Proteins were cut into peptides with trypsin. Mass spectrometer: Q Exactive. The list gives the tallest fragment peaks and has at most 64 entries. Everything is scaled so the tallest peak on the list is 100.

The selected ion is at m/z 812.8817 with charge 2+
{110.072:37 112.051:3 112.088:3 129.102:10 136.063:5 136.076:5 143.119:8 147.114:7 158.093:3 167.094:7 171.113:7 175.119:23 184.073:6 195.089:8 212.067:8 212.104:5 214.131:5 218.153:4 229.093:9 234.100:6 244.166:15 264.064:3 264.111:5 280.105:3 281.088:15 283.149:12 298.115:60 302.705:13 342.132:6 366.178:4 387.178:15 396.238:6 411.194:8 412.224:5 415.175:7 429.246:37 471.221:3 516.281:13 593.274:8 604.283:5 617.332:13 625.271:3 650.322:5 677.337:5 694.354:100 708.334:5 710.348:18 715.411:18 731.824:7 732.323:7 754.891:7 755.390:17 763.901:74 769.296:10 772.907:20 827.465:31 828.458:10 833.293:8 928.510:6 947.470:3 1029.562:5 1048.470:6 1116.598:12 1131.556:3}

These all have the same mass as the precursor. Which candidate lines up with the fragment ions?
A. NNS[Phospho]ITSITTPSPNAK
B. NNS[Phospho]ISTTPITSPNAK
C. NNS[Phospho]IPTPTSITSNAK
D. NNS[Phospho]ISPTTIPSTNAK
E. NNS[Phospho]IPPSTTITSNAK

The peptide is NNS[Phospho]ISTTPITSPNAK (B). Count of matched b and y ions: 7 for A, 10 for B, 4 for C, 6 for D and 4 for E.

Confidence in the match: confident
Peak labels: 147.114 y1, 218.153 y2, 429.246 y4, 516.281 y5, 617.332 y6, 827.465 y8, 928.510 y9, 1029.562 y10, 1116.598 y11, 229.093 b2, 129.102 y1-H2O, 412.224 y4-NH3, 212.067 b2-NH3, 298.115 b3-H3PO4, 411.194 b4-H3PO4, 763.901 precursor-H3PO4^2